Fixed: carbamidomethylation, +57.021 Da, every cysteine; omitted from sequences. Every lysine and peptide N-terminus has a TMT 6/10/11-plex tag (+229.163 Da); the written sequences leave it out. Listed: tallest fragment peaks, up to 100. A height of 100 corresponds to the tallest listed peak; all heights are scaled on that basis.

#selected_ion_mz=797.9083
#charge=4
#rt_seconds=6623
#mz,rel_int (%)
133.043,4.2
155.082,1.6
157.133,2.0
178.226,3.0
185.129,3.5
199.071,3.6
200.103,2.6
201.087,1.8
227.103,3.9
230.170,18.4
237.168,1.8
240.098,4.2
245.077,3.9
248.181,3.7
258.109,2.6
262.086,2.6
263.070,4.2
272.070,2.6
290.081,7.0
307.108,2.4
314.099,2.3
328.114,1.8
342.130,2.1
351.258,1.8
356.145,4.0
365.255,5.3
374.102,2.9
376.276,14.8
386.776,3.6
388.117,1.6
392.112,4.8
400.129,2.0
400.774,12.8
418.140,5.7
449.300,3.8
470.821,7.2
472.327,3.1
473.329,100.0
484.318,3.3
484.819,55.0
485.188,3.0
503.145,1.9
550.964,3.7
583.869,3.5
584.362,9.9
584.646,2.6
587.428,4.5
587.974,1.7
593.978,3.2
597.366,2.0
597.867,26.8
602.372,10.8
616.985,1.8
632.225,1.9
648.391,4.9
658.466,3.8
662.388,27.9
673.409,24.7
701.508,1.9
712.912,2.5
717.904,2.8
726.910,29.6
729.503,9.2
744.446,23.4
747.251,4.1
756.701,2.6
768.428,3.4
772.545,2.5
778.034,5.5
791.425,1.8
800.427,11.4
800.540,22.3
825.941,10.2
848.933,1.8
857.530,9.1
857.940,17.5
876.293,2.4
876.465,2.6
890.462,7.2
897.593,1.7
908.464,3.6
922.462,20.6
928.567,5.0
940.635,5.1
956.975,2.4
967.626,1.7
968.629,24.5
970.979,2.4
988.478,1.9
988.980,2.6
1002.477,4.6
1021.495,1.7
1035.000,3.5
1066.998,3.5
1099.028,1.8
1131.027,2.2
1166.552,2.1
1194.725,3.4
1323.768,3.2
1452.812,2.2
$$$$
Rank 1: KAAAPAPEEEM[+15.9949]DECEQALAAEPK
Probability: 99%
Modifications: oxidation on M11
Precursor error: +1.7 ppm
Share of listed intensity explained: 83%
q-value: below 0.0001
From protein: Elongation factor 1-gamma (Eef1g, Q9D8N0)
Position in protein: 253-275
Protein's organism: Mus musculus
Observed mass: 3187.604 Da
Order not fixed by the main ion series: P7-E8
Peak annotations:
376.276 → y1
473.329 → y2
237.168 → y2^2
602.372 → y3
673.409 → y4
744.446 → y5
857.530 → y6
928.567 → y7
587.428 → b1
658.466 → b2
729.503 → b3
365.255 → b3^2
800.540 → b4
400.774 → b4^2
897.593 → b5
449.300 → b5^2
968.629 → b6
484.819 → b6^2
1194.725 → b8
597.867 → b8^2
1323.768 → b9
662.388 → b9^2
1452.812 → b10
726.910 → b10^2
800.427 → b11^2
857.940 → b12^2
922.462 → b13^2
1002.477 → b14^2
1066.998 → b15^2
1131.027 → b16^2
1166.552 → b17^2
584.362 → y3-H2O
717.904 → b10-H2O^2
791.425 → b11-H2O^2
848.933 → b12-H2O^2
701.508 → a3
772.545 → a4
940.635 → a6
157.133 → internal AL-CO
185.129 → internal AL
200.103 → internal QA
201.087 → internal AE
227.103 → internal PE
240.098 → internal EQ-H2O
245.077 → internal DE
258.109 → internal EQ
262.086 → internal EC-CO
263.070 → internal M[+15.9949]D
272.070 → internal EC-H2O
290.081 → internal EC
356.145 → internal PEE
374.102 → internal EM[+15.9949]D-H2O
392.112 → internal EM[+15.9949]D
400.129 → internal CEQ-H2O
418.140 → internal CEQ
485.188 → internal PEEE
632.225 → internal PEEEM[+15.9949]
747.251 → internal PEEEM[+15.9949]D
133.043 → imm C(cam)
230.170 → intact tag

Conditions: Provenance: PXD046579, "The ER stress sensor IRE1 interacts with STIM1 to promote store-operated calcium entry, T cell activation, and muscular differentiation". Taxonomy: Mus musculus. Recorded for this sample: strain: mouse embryonic fibroblasts; material: cells; medium: 25 mM glucose medium; extract: Fe-NTA phosphopeptide enrichment; mixed genotypes: IRE1 knockout and IRE1 knockout with IRE1-HA re-expression. The proteins underwent trypsin digestion. Mass spectrometer: Orbitrap Fusion Lumos. Fragmentation method: HCD.